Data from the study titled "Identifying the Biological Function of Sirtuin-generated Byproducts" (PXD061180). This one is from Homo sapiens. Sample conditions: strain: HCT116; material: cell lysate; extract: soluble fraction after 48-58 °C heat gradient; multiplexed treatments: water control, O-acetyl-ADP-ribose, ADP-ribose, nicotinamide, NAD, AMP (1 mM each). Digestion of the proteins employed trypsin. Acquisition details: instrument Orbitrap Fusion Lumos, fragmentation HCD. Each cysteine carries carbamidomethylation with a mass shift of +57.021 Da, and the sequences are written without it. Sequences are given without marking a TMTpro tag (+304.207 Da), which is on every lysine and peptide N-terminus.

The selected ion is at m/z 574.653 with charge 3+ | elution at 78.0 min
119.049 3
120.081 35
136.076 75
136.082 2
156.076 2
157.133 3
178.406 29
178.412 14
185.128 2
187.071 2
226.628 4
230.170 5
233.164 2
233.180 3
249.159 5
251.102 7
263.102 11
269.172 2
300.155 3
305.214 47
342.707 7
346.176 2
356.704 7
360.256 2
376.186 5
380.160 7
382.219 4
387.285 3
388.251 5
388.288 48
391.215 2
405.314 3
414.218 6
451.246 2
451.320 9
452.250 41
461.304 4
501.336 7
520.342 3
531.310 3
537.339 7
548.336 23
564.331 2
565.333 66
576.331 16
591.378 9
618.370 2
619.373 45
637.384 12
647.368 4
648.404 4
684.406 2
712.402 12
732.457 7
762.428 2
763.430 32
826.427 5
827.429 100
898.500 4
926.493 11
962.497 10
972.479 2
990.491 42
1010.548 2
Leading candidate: M(+15.99)LFDYLAD(-18.01)K - probable, 90%
Mods: oxidation on M1 and dehydration on D8
Bonds covered: 8 of 8
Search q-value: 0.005
Source protein: Eukaryotic translation initiation factor 3 subunit E (EIF3E, P60228)
Location: 112-120
Ions assigned:
ion	m/z
Imm-F	120.08
Imm-Y	136.08
int LA-CO	157.13
int LA	185.13
int FD	263.10
intact tag	305.21
int LFD	376.19
y1+	451.32
b1+	452.25
b2-CH4SO+	501.34
y2-NH3+	531.31
a2+	537.34
y2+	548.34
b2+	565.33
y3+	619.37
b3-CH4SO+	648.40
a3+	684.41
b3+	712.40
y4+	732.46
b4-CH4SO+	763.43
b4+	827.43
b5-CH4SO+	926.49
a5+	962.50
b5-H2O+	972.48
b5+	990.49
y6+	1010.55